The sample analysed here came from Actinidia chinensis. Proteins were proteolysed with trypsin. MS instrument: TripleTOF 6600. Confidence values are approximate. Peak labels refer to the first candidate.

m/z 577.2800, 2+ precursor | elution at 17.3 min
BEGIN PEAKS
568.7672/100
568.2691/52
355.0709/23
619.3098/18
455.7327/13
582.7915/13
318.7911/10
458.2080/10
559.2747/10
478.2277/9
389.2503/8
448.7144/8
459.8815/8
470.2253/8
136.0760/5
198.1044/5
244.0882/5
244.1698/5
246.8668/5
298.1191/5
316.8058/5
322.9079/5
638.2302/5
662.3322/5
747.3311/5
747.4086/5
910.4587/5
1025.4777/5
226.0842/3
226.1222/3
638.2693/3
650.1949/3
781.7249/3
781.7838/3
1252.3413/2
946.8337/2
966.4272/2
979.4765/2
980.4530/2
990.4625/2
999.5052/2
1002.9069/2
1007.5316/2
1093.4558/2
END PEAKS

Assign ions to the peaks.
389.2503 → y3 +ITR
619.3098 → y5 +DD
747.4086 → y6 +K
910.4587 → y7 +Y
455.7327 → y7^2
1025.4777 → y8 +D
244.0882 → b2 +QD
226.0842 → b2-H2O
568.2691 → prec-H2O^2
568.7672 → prec-NH3^2
136.0760 → Y immonium

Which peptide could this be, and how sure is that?
QDYKDDITR (99%)

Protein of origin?
Proteasome subunit alpha type (CEY00_Acc15348, A0A2R6QMD5), residues 177 to 185 (shared; other genes: 3).